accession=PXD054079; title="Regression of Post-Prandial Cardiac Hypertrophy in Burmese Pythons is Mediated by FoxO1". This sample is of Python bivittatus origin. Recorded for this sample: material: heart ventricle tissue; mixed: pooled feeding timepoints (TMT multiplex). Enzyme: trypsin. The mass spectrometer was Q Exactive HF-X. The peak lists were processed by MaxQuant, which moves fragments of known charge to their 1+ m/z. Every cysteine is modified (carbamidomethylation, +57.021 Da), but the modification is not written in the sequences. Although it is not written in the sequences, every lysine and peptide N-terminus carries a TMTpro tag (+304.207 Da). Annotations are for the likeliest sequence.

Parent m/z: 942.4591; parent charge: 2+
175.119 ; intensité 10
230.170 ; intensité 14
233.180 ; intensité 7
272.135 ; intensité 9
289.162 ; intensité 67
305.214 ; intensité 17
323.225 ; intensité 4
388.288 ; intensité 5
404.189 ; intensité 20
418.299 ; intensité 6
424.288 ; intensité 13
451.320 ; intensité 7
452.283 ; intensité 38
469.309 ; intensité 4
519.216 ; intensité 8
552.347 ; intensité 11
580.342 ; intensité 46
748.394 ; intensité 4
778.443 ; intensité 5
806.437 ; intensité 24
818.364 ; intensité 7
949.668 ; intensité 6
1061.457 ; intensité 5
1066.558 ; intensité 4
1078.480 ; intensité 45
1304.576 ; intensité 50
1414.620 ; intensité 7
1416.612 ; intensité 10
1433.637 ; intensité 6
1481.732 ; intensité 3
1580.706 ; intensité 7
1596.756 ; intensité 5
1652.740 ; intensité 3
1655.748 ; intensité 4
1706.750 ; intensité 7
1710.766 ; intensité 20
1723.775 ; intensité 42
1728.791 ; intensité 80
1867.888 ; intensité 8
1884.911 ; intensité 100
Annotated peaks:
| m/z | ion |
|---|---|
| 175.12 | y1 +R |
| 289.16 | y2 +N |
| 404.19 | y3 +D |
| 519.22 | y4 +D |
| 818.36 | y7 +GLE |
| 1078.48 | y9 +PY |
| 1304.58 | y11 +PE |
| 452.28 | b1 +F |
| 580.34 | b2 +Q |
| 806.44 | b4 +PE |
| 1066.56 | b6 +PY |
| 272.14 | y2-NH3 |
| 1061.46 | y9-NH3 |
| 1414.62 | y12-H2O |
| 424.29 | a1 |
| 552.35 | a2 |
| 778.44 | a4 |
| 305.21 | intact tag |
Assignment: FQPEPYGLEDDNR
Assignment confidence: very high
Mods: only the fixed ones
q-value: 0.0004
Protein match: Armadillo repeat protein deleted in velo-cardio-facial syndrome isoform X1 (ARVCF, A0A9F5MR08)
Residues: 280-292
Observed mass: 1882.904 Da